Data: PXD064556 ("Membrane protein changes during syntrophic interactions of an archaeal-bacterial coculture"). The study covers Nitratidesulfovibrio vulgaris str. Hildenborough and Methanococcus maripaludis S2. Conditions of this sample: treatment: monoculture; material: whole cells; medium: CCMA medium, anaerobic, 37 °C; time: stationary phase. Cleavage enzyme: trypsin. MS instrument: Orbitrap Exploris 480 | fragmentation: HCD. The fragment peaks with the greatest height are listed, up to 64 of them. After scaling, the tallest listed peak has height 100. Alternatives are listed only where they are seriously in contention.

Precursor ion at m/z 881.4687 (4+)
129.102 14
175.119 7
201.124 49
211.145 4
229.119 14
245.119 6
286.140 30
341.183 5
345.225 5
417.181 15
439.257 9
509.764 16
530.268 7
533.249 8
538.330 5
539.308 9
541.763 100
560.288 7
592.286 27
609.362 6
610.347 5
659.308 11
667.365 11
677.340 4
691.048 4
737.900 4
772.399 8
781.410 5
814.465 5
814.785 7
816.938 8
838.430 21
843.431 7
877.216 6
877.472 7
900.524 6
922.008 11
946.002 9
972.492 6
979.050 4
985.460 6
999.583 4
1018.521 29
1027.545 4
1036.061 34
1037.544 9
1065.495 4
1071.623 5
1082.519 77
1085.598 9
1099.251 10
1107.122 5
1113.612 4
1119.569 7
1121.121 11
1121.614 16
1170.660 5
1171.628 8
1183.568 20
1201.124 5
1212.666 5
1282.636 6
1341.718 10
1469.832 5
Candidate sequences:
  DIGMLELAEKAGIKYPLIDVAVTPM(ox)GNGAGHAVR (99%)
Modified residues: oxidation on M25; Error: +2.3 ppm; Intensity explained: 85%; Cleavages seen: 23 of 33; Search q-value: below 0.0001; Residues whose order the peaks leave open: D1-I2, E9-I13, K14-Y15, P16-L17, I18-D19, G30-H31, A32-V33
Fragment matches: 175.119 [y1] | 201.124 [a2] | 211.145 [int(PL)] | 229.119 [b2] | 286.140 [b3] | 345.225 [y3] | 417.181 [b4] | 439.257 [int(PLID)] | 509.764 [y11-CH4SO^2] | 530.268 [b5] | 533.249 [y11-NH3^2] | 539.308 [y5] | 541.763 [y11^2] | 560.288 [y12-CH4SO^2] | 592.286 [y12^2] | 609.362 [int(PLIDVA)] | 610.347 [y6] | 659.308 [b6] | 667.365 [y7] | 677.340 [y14^2] | 691.048 [b19^3] | 772.399 [b7] | 781.410 [y8] | 816.938 [b15^2] | 838.430 [y9] | 843.431 [b8] | 877.216 [prec-NH3^4] | 877.472 [prec-NH3^4 M+1] | 922.008 [b17^2] | 946.002 [y19^2] | 985.460 [y10] | 1018.521 [y20-H2O^2] | 1036.061 [b19^2] | 1065.495 [y11-NH3] | 1082.519 [y11] | 1085.598 [b20^2] | 1119.569 [y12-CH4SO] | 1121.121 [b21^2] | 1121.614 [b21^2 M+1] | 1170.660 [b22^2] | 1183.568 [y12] | 1212.666 [b23-NH3^2] | 1282.636 [y13] | 1341.718 [b13]